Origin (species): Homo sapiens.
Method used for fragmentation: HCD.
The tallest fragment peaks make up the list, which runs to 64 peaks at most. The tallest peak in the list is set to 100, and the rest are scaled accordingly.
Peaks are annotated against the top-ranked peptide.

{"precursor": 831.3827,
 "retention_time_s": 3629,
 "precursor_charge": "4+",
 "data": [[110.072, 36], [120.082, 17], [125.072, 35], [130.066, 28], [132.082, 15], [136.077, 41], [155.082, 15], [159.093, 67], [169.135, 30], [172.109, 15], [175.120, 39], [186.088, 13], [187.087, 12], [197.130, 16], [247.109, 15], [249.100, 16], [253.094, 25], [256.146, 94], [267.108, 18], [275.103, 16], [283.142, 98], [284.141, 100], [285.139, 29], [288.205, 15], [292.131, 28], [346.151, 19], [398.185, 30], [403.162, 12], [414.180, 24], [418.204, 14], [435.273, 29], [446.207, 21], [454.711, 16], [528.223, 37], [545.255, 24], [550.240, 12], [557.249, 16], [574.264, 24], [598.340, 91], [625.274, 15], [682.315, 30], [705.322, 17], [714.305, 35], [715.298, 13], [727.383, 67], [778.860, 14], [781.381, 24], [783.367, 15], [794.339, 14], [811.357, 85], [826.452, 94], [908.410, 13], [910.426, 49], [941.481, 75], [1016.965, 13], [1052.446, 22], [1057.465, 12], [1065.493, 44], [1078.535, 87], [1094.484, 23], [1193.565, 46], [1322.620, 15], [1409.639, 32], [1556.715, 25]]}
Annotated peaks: 175.12 y1+, 288.21 y2+, 435.27 y3+, 598.34 y4+, 727.38 y5+, 826.45 y6+, 941.48 y7+, 1078.54 y8+, 1322.62 y10+, 1409.64 y11+, 705.32 y11++, 1556.72 y12+, 778.86 y12++, 1016.97 y16++, 197.13 b2+, 781.38 b6+, 910.43 b7+, 1193.57 b9+, 1065.49 b17++, 169.14 a2+, 155.08 internal PG, 186.09 internal GQ, 253.09 internal DH, 256.15 internal PW-CO, 283.14 internal PGQ, 284.14 internal PW, 285.14 internal FH, 292.13 internal QY, 398.19 internal PWN, 414.18 internal FHE, 446.21 internal PGQY, 528.22 internal NFHE, 545.26 internal PWNF, 574.26 internal PGQYQ, 682.32 internal PWNFH, 811.36 internal PWNFHE, 110.07 H immonium, 120.08 F immonium, 136.08 Y immonium, 159.09 W immonium
Interpretation: VPWNFHEPWPGQYQFSEDHDVEYFLR
Conf.: confident, 99%
Elemental formula: C158H204N38O43
Theoretical neutral mass: 3321.4944 Da
Error: +2.2 ppm
Cleavages seen: 17 of 25
Residues whose order the peaks leave open: V1-P2, W3-H6, P8-W9, G11-Q14